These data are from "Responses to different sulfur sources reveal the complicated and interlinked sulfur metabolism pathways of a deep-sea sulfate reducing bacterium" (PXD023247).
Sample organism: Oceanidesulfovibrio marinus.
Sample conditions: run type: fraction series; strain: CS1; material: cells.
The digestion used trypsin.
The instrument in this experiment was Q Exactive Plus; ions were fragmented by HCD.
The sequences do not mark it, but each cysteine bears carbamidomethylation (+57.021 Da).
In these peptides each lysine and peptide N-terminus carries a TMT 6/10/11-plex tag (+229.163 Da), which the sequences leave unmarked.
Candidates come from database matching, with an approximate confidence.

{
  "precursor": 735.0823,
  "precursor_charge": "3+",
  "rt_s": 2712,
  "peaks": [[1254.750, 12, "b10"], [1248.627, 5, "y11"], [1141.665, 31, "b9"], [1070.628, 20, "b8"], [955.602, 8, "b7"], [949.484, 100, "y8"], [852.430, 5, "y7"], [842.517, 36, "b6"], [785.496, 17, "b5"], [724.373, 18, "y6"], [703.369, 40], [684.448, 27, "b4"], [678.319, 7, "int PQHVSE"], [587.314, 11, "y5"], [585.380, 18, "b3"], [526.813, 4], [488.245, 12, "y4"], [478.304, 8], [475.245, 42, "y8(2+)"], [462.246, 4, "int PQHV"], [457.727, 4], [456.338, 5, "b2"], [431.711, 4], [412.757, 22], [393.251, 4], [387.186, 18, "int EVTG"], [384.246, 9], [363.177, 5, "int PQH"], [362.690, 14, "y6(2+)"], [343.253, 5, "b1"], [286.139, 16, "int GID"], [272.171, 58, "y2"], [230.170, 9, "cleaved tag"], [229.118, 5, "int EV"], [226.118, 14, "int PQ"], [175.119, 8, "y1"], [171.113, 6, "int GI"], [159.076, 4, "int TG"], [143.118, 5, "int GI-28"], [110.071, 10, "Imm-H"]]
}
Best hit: LLEVTGIDAIPQHVSEPR
Reliability: very high
Mods: only the fixed ones
Formula: C95[13C]4H164N25[15N]O30
Precursor error: +1.8 ppm
Explained intensity: 85%
Cleavages seen: 16 of 17
Protein match: Dissimilatory-type sulfite reductase subunit alpha (dsrA, A0A6P1ZMT0)
Precursor neutral mass: 2202.225 Da
Residues whose order the peaks leave open: S15-E16